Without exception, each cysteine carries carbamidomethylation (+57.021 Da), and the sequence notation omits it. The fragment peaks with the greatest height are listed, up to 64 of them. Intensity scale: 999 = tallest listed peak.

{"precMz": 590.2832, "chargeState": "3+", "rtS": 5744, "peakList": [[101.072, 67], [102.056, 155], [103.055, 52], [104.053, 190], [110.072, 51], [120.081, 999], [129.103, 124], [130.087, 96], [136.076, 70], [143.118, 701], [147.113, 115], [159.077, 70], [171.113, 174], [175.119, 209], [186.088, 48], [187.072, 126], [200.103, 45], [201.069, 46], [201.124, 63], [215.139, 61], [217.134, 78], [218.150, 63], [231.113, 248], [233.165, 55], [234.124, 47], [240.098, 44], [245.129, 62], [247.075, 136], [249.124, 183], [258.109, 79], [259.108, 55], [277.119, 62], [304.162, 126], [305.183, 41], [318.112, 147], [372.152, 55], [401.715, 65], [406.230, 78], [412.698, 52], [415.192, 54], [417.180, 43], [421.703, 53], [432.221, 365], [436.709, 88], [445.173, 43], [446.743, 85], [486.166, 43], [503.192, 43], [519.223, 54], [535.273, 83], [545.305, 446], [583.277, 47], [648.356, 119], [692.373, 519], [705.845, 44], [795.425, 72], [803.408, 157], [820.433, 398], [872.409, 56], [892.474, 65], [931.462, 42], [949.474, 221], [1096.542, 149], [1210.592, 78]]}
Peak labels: 175.119 -> y1 +R, 304.162 -> y2 +E, 432.221 -> y3 +Q, 545.305 -> y4 +L, 692.373 -> y5 +F, 820.433 -> y6 +Q, 949.474 -> y7 +E, 1096.542 -> y8 +F, 1210.592 -> y9 +N, 171.113 -> b2 +GI, 417.180 -> b4 +MD, 415.192 -> y3-17, 803.408 -> y6-17, 401.715 -> y6-18^2+, 931.462 -> y7-18, 143.118 -> a2, 159.077 -> internal DA-28, 186.088 -> internal AN, 187.072 -> internal DA, 240.098 -> internal EQ-18, 247.075 -> internal MD, 249.124 -> internal FE-28, 258.109 -> internal EQ, 259.108 -> internal FE-18, 277.119 -> internal FE, 318.112 -> internal MDA, 372.152 -> internal DAAN, 519.223 -> internal NFEQ, 101.072 -> imm. Q, 102.056 -> imm. E, 104.053 -> imm. M, 120.081 -> imm. F
Candidate: GIMDAANFEQFLQER - 99%
PTMs: none; Elemental formula: C77H117N21O25S; Precursor error: +1.6 ppm; From protein: Large ribosomal subunit protein eL22 (RPL22, P35268); Protein positions: 32-46; Protein's organism: Homo sapiens

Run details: Species of origin: Homo sapiens. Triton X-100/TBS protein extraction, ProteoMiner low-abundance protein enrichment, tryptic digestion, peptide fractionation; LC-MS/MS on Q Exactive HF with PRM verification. Experimental condition: material: kidney tissue; method: LC-MS/MS, Q Exactive HF. Precursor fragmentation: HCD.